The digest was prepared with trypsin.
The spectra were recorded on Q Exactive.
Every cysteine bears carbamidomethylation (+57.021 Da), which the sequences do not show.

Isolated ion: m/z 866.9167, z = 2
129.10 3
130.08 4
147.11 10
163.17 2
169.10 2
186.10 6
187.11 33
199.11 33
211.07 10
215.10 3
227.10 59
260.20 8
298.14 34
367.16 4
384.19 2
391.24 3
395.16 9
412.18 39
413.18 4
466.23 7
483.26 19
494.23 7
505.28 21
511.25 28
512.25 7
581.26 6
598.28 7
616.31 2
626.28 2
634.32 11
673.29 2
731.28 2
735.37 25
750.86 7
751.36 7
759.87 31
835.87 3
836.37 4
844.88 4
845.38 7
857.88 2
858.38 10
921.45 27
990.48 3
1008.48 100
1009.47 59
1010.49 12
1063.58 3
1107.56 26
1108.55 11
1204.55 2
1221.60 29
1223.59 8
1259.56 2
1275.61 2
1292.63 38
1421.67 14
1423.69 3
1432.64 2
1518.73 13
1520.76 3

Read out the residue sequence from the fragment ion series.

Precursor record: m/z 866.9167 | charge 2+ | neutral mass 1731.819 Da.

Series: y; read from: C-terminus; start: water plus a proton (19.018):
y1 147.11: +128.09 = K
y2 260.20: +113.09 = L/I
y3 391.24: +131.04 = M
y? 505.28: +114.04 = maybe N, or G + G
y? 634.32: +129.04 = E
y? 735.37: +101.05 = T
y? 921.45: +186.08 = W
y? 1008.48: +87.03 = S
y? 1107.56: +99.08 = V
y? 1221.60: +114.04 = N
y? 1292.63: +71.03 = A
y? 1421.67: +129.04 = E
y? 1518.73: +97.06 = P
From the end of the y ladder to the whole peptide (MH+): 214.10 = maybe D + V; order not shown

b ions: N-terminus first, starting mass one proton (1.007):
b2 215.10: +214.09 = maybe D + V; order not shown
b? 626.28: +411.18 = an unresolved gap

Together the steps give [gap 214.09]PEANVSWTE[gap 114.04]MLK, with each open stretch written as its mass. Leu and Ile weigh the same, so both are written L.

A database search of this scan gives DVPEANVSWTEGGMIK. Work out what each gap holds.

DV accounts for the 214.09 gap (calc. 214.095).
GG accounts for the 114.04 gap (calc. 114.043).
Total: 1731.814 Da calculated, 1731.819 Da from the precursor.

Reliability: 99%
Peak identities: y1-H2O at 129.10, y1 at 147.11, a2 at 187.11, internal PE-CO at 199.11, b2 at 215.10, internal PE at 227.10, y2 at 260.20, internal PEA at 298.14, y3 at 391.24, internal PEAN at 412.18, b5-H2O at 494.23, y5 at 505.28, internal PEANV at 511.25, a6 at 598.28, y6-H2O at 616.31, b6 at 626.28, y6 at 634.32, y7 at 735.37, y14-H2O(2+) at 750.86, y14-NH3(2+) at 751.36, y14(2+) at 759.87, y8 at 921.45, y9-H2O at 990.48, y9 at 1008.48, y10 at 1107.56, y11 at 1221.60, y12-NH3 at 1275.61, y12 at 1292.63, y13 at 1421.67, y14 at 1518.73